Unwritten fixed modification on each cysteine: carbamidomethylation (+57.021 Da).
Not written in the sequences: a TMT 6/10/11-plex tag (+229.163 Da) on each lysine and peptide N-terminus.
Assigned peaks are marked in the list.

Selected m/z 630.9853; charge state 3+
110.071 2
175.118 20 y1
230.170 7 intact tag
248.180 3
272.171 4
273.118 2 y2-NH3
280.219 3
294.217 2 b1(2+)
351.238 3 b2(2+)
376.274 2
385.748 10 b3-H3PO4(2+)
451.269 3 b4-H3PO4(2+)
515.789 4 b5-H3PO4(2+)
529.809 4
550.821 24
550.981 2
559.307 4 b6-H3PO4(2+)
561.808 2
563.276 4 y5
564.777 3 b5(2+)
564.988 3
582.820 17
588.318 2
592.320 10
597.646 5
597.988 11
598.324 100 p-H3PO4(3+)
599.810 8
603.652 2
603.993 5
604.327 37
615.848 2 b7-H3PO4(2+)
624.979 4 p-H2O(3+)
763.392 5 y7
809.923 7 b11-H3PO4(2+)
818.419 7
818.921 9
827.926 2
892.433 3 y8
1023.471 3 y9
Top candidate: KNS[+79.9663]MESISSVDR
Probability correct: 0.99
Not ruled out: none found
Mods: phosphorylation on S3
Theoretical neutral mass: 1889.9324 Da
Precursor error: +0.9 ppm
Cleavages seen: 7 of 11
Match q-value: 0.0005
Source protein: Protein scribble homolog (scrib, Q4H4B6)
Location: 1219-1230
Organism: Danio rerio

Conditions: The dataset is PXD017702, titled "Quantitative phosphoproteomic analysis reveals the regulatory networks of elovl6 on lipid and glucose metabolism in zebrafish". The sample was prepared from Danio rerio. The sample: material: liver; extract: IMAC phosphopeptide enrichment; tmt mix: wild type and elovl6 knockout livers. Proteins were cut into peptides with trypsin. Fragmentation was carried out by HCD, with Q Exactive Plus as the instrument.